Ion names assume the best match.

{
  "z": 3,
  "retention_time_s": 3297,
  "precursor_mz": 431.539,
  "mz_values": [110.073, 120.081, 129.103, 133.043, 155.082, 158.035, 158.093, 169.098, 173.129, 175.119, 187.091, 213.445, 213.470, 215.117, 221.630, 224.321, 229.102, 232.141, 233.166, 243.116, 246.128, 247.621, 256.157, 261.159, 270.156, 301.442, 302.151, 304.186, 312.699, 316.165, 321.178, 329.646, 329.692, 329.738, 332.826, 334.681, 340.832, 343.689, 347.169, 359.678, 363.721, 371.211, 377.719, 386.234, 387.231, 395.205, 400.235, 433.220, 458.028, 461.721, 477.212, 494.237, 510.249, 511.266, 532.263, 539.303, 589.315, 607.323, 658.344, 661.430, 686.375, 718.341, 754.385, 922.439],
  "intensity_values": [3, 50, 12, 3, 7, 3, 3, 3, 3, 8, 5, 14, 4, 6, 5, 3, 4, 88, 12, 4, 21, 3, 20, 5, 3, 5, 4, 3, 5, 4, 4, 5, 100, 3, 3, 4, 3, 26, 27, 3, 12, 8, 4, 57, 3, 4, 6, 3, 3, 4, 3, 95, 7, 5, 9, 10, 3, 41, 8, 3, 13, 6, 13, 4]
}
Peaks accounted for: 175.12 (y1 +R); 232.14 (y2 +G); 395.21 (y3 +Y); 532.26 (y4 +H); 718.34 (y5 +W); 359.68 (y5^2); 922.44 (y7 +GF); 461.72 (y7^2); 510.25 (y8^2 +P); 158.09 (y1-NH3); 215.12 (y2-NH3); 133.04 (a1); 246.13 (a2); 302.15 (internal PGF); 110.07 (Imm-H); 120.08 (Imm-F)
Leading candidate: C[Carbamidomethyl]LPGFWHYGR
Estimated confidence: 99%
Modified residues: carbamidomethylation on C1; Matched intensity: 27%; Backbone bonds with an ion: 7 of 9; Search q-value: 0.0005; Taxon: Danio rerio; Measured neutral mass: 1291.595 Da; Order not fixed by the main ion series: C1-L2, G4-F5

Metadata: organism=Danio rerio. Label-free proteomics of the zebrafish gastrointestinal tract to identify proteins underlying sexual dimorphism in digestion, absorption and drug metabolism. Experimental condition: material: gastrointestinal tract. Digestion was done with trypsin. Recorded with HCD fragmentation (instrument: Q Exactive HF).